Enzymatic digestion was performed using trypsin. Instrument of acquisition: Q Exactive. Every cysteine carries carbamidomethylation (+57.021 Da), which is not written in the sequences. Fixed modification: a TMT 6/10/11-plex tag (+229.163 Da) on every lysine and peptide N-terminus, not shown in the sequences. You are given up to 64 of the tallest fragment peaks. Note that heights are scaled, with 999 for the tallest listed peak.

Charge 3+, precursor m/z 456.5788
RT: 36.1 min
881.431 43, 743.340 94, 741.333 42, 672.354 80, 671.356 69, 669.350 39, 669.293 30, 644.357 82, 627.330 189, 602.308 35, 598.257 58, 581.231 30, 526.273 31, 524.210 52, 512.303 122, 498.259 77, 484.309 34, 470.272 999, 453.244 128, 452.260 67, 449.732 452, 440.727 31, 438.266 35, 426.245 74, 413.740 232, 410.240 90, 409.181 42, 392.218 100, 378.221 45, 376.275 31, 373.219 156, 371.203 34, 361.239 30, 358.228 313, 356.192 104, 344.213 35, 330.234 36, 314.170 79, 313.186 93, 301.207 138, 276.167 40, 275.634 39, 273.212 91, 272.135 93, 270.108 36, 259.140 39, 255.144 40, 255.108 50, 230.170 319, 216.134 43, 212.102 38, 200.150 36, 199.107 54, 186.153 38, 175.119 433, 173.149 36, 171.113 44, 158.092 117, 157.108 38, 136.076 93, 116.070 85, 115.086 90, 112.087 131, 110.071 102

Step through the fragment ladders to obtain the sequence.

The precursor is at m/z 456.5788, its charge is 3+, and its neutral mass is 1366.715 Da.

y series from the C-terminal end, starting value H2O + H+ (19.018):
y1 175.119: +156.101 = R
y2 276.167: +101.048 = T
y3 373.219: +97.052 = P
y4 470.272: +97.053 = P
What remains between the final y ion and the whole peptide (MH+)? 897.45 = residues left unassigned

b ladder from the N-terminus, baseline proton = 1.007:
b1 301.207: +300.200 = A with the terminal +229.16
b2 358.228: +57.021 = G
b4 512.303: +154.075 = a gap, perhaps G + P
b5 627.330: +115.027 = D

Across the two ladders, b 627.330 to the complement of y 470.272: 271.13 = a gap, perhaps D + R

These singly charged ions give only part of the sequence: AG<gap 154.075>D<gap 271.13>PPTR.

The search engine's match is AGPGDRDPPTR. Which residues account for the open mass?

154.075 Da is PG, whose residues add up to 154.074.
271.13 Da is RD, whose residues add up to 271.128.
Calculated mass 1366.716 Da; observed 1366.715 Da.

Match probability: 99%
Peak identities: 470.272 -> y4, 449.732 -> b7 2+, 175.119 -> y1, 230.170 -> tag ion, 358.228 -> b2, 627.330 -> b5, 373.219 -> y3, 301.207 -> b1, 112.087 -> imm. R-NH3, 453.244 -> y4-NH3, 512.303 -> b4, 158.092 -> y1-NH3, 356.192 -> y3-NH3, 392.218 -> b6 2+, 272.135 -> internal-DR, 273.212 -> a1, 498.259 -> b8 2+, 452.260 -> y4-H2O, 199.107 -> internal-PT, 171.113 -> internal-PT-CO, 881.431 -> b7-NH3, 276.167 -> y2, 259.140 -> y2-NH3, 212.102 -> internal-GPG, 157.108 -> y1-H2O, 270.108 -> internal-PGD, 330.234 -> a2, 484.309 -> a4, 371.203 -> y6 2+, 440.727 -> b7-H2O 2+